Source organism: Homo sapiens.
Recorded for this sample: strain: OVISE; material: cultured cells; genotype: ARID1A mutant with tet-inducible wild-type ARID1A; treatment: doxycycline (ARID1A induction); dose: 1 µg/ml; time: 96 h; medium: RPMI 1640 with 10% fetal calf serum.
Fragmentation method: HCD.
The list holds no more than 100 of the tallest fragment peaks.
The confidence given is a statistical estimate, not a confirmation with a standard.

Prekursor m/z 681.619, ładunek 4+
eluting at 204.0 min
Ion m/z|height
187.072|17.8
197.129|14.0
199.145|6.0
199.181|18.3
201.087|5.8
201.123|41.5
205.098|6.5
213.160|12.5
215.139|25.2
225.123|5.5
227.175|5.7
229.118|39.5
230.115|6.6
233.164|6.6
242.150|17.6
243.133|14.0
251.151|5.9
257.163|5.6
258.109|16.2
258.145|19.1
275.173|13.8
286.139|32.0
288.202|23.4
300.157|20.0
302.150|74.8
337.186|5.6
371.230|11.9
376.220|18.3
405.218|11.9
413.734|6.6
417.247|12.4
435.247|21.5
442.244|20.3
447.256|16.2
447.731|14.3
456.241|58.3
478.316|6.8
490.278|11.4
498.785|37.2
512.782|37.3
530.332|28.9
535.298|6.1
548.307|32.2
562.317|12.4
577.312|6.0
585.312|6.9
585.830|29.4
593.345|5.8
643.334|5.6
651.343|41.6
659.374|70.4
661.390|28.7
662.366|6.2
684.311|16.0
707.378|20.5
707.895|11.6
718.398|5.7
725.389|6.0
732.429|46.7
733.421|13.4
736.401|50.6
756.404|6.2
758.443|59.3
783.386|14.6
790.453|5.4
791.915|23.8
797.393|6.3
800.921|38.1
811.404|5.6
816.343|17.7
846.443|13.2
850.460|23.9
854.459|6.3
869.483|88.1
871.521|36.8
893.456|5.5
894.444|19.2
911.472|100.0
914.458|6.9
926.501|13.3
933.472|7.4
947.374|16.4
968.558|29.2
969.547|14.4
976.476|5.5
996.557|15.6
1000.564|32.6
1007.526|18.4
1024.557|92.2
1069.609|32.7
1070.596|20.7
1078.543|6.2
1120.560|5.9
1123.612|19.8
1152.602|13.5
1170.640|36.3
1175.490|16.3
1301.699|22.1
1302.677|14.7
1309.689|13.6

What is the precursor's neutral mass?
Computed: 2722.447 Da. Method: (m/z − 1.00728) × 4.

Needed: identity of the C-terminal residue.
Lysine, symbol K.

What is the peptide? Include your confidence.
{"KVIHDNFGIVEGLMTTVHAITATQK": "high, 99%"}

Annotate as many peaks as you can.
{"y2": 275.17, "y3": 376.22, "y4": 447.26, "y5": 548.31, "y6": 661.39, "y7": 732.43, "y8": 869.48, "y8²⁺": 435.25, "y9": 968.56, "y10": 1069.61, "y10²⁺": 535.30, "y11": 1170.64, "y11²⁺": 585.83, "y12": 1301.70, "y12²⁺": 651.34, "y13²⁺": 707.90, "y14²⁺": 736.40, "y15²⁺": 800.92, "y16²⁺": 850.46, "b4": 478.32, "b5": 593.35, "b6": 707.38, "b7": 854.46, "b8": 911.47, "b8²⁺": 456.24, "b9": 1024.56, "b9²⁺": 512.78, "b10": 1123.61, "b10²⁺": 562.32, "b12": 1309.69, "y2-H2O": 257.16, "y2-NH3": 258.15, "y11-NH3²⁺": 577.31, "y15-H2O²⁺": 791.92, "y18-H2O²⁺": 926.50, "b8-H2O": 893.46, "b8-NH3": 894.44, "b8-NH3²⁺": 447.73, "b9-NH3": 1007.53, "a9": 996.56, "int. EG": 187.07, "int. IT-H2O": 197.13, "int. TV": 201.12, "int. FG": 205.10, "int. VI": 213.16, "int. IT": 215.14, "int. VE": 229.12, "int. TQ": 230.12, "int. IH": 251.15, "int. VEG": 286.14, "int. EGL": 300.16, "int. FGIV": 417.25}